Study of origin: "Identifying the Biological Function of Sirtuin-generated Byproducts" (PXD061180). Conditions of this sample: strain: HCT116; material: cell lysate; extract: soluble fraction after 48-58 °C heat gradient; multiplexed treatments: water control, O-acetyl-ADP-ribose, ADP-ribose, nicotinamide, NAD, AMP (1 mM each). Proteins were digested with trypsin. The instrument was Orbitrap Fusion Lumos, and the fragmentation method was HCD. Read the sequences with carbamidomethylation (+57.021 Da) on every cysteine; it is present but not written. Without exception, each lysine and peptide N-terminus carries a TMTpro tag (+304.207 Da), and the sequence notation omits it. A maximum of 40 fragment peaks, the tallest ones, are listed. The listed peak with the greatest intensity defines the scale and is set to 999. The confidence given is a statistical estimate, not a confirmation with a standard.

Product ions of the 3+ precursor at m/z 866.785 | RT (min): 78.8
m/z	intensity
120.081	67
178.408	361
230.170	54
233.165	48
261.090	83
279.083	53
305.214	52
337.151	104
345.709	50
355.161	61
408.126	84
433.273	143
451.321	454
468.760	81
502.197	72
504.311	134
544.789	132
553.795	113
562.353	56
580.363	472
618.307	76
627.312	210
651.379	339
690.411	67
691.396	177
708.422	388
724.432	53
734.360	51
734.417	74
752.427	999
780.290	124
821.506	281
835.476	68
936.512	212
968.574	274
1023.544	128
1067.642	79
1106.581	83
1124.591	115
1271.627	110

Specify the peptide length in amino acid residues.
Residue count: 17.

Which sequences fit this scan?
#1 QAFTPSSTM(+15.99)MEVFLQEK (0.85)
#2 QAFTPSSTMM(+15.99)EVFLQEK (0.10)
The fragments leave the site open.

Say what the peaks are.
120.08 = imm. F | 261.09 = int. ME | 279.08 = int. M(+15.99)M | 305.21 = intact tag | 345.71 = y3-18^2 | 408.13 = int. M(+15.99)ME | 433.27 = b1 | 451.32 = y1 | 504.31 = b2 | 562.35 = y2-18 | 580.36 = y2 | 651.38 = b3 | 690.41 = y3-18 | 691.40 = y3-17 | 708.42 = y3 | 724.43 = a4 | 734.42 = b4-18 | 752.43 = b4 | 821.51 = y4 | 936.51 = b6 | 968.57 = y5 | 1023.54 = b7 | 1067.64 = y6 | 1106.58 = b8-18 | 1124.59 = b8 | 1271.63 = b9